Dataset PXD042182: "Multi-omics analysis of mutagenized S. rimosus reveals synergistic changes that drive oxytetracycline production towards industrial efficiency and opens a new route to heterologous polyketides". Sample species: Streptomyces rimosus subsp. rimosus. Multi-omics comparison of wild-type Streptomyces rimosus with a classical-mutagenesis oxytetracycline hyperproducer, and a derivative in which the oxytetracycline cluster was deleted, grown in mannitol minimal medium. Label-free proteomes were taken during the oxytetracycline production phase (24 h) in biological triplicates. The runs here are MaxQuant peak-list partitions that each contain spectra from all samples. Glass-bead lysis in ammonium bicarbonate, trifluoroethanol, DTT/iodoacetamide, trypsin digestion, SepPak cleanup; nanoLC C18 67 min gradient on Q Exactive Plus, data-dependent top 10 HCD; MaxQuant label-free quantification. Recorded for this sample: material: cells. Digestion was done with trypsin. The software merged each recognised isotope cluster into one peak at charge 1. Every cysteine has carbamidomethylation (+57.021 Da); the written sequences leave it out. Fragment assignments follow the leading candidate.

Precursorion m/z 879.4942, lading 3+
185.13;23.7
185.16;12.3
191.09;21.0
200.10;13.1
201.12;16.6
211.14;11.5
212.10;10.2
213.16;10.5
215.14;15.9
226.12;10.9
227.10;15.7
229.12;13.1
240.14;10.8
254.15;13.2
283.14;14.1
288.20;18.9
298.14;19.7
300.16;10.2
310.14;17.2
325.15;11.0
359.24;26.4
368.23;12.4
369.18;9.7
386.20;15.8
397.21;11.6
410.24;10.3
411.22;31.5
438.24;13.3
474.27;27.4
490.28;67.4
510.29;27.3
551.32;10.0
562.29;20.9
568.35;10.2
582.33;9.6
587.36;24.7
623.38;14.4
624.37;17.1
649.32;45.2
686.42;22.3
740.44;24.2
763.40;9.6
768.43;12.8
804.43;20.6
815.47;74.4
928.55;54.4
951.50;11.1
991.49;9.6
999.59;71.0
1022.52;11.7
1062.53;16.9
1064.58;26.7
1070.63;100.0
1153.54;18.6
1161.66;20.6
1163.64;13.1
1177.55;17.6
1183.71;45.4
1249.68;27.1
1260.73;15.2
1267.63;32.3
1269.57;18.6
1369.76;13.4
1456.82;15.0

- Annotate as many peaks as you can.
  288.20 y2 +LR, 359.24 y3 +A, 474.27 y4 +D, 587.36 y5 +L, 686.42 y6 +V, 815.47 y7 +E, 928.55 y8 +L, 999.59 y9 +A, 1070.63 y10 +A, 1183.71 y11 +L, 1456.82 y13 +SW, 200.10 b2 +QA, 568.35 b6, 740.44 b8 +AT, 325.15 b4-NH3, 438.24 b5-NH3, 551.32 b6-NH3, 1163.64 b12-NH3, 1249.68 b13-H2O, 185.13 internal-AL, 185.16 internal-VL-CO, 201.12 internal-LS, 213.16 internal-VL, 215.14 internal-TL, 227.10 internal-PE, 229.12 internal-EV, 300.16 internal-LDA

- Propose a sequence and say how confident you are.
  QAAALLATPETLSWLAALEVLDALR
Assignment confidence: high, 99%

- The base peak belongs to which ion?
  What appears at m/z 1070.63 is y10, namely the last 10 residues (AALEVLDALR), charge 1+.